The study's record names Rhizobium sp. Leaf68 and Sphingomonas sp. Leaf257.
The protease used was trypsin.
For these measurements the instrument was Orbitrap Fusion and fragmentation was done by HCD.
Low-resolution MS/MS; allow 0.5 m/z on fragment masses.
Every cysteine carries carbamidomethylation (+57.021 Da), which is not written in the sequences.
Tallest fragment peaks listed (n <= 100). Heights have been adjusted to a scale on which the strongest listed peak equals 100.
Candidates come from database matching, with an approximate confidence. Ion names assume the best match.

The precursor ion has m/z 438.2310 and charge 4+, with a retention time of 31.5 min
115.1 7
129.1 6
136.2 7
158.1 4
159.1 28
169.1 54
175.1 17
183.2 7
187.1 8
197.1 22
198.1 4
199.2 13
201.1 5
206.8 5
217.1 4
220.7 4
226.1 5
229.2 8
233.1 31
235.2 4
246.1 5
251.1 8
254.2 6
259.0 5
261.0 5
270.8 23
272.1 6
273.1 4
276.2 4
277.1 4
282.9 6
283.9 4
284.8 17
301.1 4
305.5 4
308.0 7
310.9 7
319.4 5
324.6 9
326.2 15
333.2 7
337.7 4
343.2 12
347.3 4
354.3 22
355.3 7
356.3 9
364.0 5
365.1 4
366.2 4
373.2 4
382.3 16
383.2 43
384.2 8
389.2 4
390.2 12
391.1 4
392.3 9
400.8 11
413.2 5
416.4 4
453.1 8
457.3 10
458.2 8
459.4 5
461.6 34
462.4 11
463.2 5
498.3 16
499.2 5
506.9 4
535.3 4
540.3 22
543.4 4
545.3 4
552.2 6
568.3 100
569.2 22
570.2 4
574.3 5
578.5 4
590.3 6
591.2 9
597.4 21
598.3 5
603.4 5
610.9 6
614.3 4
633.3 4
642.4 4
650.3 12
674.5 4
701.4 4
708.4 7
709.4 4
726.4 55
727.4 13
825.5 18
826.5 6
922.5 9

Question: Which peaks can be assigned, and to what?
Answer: y1 +R 175.1 | y2 +A 246.1 | y3 +H 383.2 | y4 +D 498.3 | y5 +V 597.4 | y6 +E 726.4 | y7 +V 825.5 | y8 +P 922.5 | y8++ 461.6 | y9++ +Y 543.4 | b2 +SV 187.1 | b3 +R 343.2 | b5 +PQ 568.3 | b5++ 284.8 | y1-NH3 158.1 | y2-NH3 229.2 | y6-H2O 708.4 | b2-H2O 169.1 | b3-NH3 326.2 | a2 159.1 | a5 540.3 | immonium Y 136.2 | y3 13C 384.2 | y4 13C 499.2 | b5 13C 569.2 | y5 13C 598.3 | y6 13C 727.4 | y7 13C 826.5

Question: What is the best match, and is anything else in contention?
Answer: {"SVRPQPYPVEVDHAR": "99%"}